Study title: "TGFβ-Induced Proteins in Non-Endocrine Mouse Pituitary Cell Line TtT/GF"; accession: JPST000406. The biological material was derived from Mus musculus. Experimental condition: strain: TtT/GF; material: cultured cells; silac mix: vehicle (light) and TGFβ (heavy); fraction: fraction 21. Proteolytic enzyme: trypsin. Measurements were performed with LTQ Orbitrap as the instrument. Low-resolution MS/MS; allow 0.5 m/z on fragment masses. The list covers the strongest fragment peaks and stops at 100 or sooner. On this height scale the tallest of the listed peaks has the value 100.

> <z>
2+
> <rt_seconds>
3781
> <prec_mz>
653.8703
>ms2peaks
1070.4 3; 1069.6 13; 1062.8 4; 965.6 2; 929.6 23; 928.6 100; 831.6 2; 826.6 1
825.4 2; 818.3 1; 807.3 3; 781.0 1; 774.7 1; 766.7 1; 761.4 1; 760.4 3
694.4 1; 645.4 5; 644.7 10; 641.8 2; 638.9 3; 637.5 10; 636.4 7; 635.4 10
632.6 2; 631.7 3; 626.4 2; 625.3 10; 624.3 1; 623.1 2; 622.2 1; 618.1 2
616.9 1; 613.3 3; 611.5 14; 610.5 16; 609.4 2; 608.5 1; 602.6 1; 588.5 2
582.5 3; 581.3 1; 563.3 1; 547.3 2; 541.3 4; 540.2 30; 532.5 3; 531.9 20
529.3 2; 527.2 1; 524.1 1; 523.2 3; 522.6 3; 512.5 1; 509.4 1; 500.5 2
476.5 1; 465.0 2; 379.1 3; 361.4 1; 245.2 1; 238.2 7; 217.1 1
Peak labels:
238.2: y2
500.5: y4
613.3: y5
760.4: y6
928.6: y8
1062.8: y9
531.9: y9++
807.3: b7
1069.6: b9
644.7: precursor-H2O++
761.4: y6 isotope
929.6: y8 isotope
Assignment: MLK(+6)PAFIFDGR(+6)
P(correct): 99%
Other contenders: none
Modifications: a heavy SILAC label on K3 and a heavy SILAC label on R11 | Calculated mass: 1305.7306 Da | Precursor mass error: -3.5 ppm | Matched intensity: 51% | Backbone bonds with an ion: 6 of 10 | Neutral mass: 1305.726 Da | Residues the ladder does not order: M1-L2, P4-A5, F8-D9, G10-R11